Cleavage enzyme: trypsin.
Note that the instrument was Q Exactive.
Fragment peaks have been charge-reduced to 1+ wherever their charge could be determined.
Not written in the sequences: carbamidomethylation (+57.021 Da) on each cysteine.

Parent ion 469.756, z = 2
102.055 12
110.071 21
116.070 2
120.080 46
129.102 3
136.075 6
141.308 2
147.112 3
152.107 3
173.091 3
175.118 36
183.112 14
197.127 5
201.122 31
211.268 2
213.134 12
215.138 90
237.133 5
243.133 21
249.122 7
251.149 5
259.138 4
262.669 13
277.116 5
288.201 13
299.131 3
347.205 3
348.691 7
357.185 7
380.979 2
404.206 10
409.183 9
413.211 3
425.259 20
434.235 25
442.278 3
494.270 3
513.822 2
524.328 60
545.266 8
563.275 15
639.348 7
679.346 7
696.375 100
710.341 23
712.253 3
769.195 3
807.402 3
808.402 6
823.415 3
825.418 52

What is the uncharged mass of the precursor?
Applying (m/z − 1.00728) × 2 yields 937.497 Da.

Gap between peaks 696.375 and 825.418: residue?
A gap of 129.043 fits glutamate (E), residue mass 129.043.

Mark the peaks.
y6 at 696.38; a2 at 215.14; y4 at 524.33; y7 at 825.42; y1 at 175.12; b2 at 243.13; H immonium at 110.07; y3 at 425.26; y2 at 288.20; y4^2 at 262.67; E immonium at 102.06; y7-H2O^2 at 404.21; int. GDVH at 409.18; y5 at 639.35; y6^2 at 348.69; y6-NH3 at 679.35; int. VH at 237.13; int. HL at 251.15; y7-H2O at 807.40; y7^2 at 413.21

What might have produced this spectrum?
- LEGDVHLR | very high

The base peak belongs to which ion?
m/z 696.375 is assigned as y6, that is, the last 6 residues (GDVHLR), charge 1+.

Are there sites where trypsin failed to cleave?
None present.

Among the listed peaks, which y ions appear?
y1, y2, y3, y4, y5, y6 and y7.